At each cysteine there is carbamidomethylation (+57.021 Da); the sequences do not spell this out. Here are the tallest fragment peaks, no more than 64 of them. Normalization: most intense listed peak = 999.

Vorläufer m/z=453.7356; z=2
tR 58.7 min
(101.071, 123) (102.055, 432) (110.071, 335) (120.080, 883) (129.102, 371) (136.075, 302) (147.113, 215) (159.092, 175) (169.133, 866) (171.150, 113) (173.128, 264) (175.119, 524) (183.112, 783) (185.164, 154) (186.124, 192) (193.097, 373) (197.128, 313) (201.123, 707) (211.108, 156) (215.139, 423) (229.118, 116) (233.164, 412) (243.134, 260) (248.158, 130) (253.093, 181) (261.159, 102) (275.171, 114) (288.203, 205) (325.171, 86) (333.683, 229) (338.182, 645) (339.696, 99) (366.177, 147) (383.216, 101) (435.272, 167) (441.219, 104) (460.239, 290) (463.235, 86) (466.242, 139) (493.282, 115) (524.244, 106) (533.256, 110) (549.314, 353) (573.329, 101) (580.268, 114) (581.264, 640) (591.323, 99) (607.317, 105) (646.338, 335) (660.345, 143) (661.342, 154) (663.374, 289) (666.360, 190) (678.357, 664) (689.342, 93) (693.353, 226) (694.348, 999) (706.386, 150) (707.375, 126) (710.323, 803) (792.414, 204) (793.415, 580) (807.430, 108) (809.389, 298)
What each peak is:
175.119 y1
288.203 y2
435.272 y3
549.314 y4
678.357 y5
229.118 b2
660.345 y5-H2O
211.108 b2-H2O
102.055 a1
201.123 a2
120.080 imm F
Suggested sequence: EVENFLR
Probability: 99%
Runners-up: none
Molecular formula: C40H63N11O13 | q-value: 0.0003 | Residues whose order the peaks leave open: E1-V2

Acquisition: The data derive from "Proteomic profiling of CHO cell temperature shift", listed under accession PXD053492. This one is from Cricetulus griseus. Recorded for this sample: strain: CHO-K1 (monoclonal antibody producing); material: cells; medium: SFM-II; treatment: temperature shift to 31 °C. Digestion was done with trypsin. The spectra come from Orbitrap Eclipse, and fragmentation was by HCD.